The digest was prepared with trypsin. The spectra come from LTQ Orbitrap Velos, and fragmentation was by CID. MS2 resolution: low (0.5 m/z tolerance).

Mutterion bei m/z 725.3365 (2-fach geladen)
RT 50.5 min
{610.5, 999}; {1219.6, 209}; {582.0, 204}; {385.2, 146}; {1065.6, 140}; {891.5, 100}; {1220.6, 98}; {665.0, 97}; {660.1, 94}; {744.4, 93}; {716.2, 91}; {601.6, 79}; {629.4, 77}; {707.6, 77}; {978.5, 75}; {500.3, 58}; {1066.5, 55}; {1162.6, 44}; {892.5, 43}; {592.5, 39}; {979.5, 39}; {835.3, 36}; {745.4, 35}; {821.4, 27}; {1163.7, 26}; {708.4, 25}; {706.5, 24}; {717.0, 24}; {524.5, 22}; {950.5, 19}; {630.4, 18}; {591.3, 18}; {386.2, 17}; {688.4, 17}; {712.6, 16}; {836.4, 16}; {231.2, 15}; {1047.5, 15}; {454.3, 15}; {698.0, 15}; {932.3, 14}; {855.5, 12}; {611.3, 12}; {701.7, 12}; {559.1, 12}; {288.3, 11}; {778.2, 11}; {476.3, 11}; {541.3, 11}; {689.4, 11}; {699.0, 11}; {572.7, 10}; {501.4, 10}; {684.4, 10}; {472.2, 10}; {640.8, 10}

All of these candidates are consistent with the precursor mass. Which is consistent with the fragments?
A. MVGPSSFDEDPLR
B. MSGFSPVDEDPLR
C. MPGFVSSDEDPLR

A
Per candidate, the matched b and y ions number 19 for A, 11 for B and 12 for C.

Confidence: 0.99
Assigned peaks: 610.5 y11^2 | 1219.6 y11 | 582.0 y10^2 | 385.2 b4 or y3 | 1065.6 y9 | 891.5 y7 | 1220.6 y11 iso1 | 660.1 y12^2 | 744.4 y6 | 716.2 precursor-18^2 | 629.4 y5 | 978.5 y8 | 500.3 y4 | 1066.5 y9 iso1 | 892.5 y7 iso1 | 979.5 y8 iso1 | 745.4 y6 iso1 | 821.4 b8 | 706.5 b7 | 950.5 b9 | 630.4 y5 iso1 | 501.4 y4 iso1